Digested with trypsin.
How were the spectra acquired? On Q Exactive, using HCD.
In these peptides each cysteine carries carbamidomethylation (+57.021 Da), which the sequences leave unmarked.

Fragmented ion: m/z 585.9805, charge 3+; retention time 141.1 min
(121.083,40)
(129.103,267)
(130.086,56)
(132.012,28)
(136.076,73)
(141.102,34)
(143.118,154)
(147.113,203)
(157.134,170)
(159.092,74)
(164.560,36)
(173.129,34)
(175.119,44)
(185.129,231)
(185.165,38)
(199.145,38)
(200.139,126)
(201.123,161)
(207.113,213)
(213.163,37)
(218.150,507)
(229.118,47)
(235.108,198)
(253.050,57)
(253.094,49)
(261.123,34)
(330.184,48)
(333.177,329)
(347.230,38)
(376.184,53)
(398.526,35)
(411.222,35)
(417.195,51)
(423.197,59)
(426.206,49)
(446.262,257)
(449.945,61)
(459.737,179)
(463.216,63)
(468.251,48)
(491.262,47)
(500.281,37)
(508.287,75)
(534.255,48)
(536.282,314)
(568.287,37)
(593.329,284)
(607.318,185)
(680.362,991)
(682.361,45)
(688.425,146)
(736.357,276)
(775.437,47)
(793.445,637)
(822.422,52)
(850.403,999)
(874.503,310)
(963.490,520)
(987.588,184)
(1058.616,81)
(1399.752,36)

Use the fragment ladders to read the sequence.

The neutral mass is 1754.920 Da for the 3+ precursor at m/z 585.9805.

The y-ion series, read from the C-terminus, with a start of 19.018 (water plus a proton):
y1 147.113: +128.095 = K
y2 218.150: +71.037 = A
y3 333.177: +115.027 = D
y4 446.262: +113.085 = L/I
y5 593.329: +147.067 = F
y6 680.362: +87.033 = S
y7 793.445: +113.083 = L/I
Last y ion to whole peptide (MH+): 962.48 = a gap (residues unknown)

b ladder, read from the N-terminal end, beginning with a proton (1.007):
b(n) 423.197: +422.190 = a gap (residues unknown)
b(n) 536.282: +113.085 = L/I
b(n) 607.318: +71.036 = A
b(n) 736.357: +129.039 = E
b(n) 850.403: +114.046 = N
b(n) 963.490: +113.087 = L/I

What the steps support is {422.190}LAENLLSFLDAK; they leave the rest open. L stands for leucine or isoleucine, which have the same mass.

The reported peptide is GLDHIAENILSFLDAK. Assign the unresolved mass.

422.190 = GLDH (calculated 422.191)
Calculated mass 1754.920 Da; observed 1754.920 Da.

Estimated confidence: almost certain
Peak assignments:
129.10 → y1-H2O
130.09 → y1-NH3
143.12 → a2
147.11 → y1
157.13 → internal-IA-CO
185.13 → internal-IA
200.14 → y2-H2O
201.12 → y2-NH3
207.11 → internal-SF-CO
218.15 → y2
229.12 → internal-LD
235.11 → internal-SF
253.09 → internal-DH
333.18 → y3
376.18 → internal-FLD
417.20 → b8-NH3++
423.20 → b4
446.26 → y4
463.22 → internal-SFLD
508.29 → a5
536.28 → b5
593.33 → y5
607.32 → b6
680.36 → y6
736.36 → b7
775.44 → y7-H2O
793.45 → y7
850.40 → b8
963.49 → b9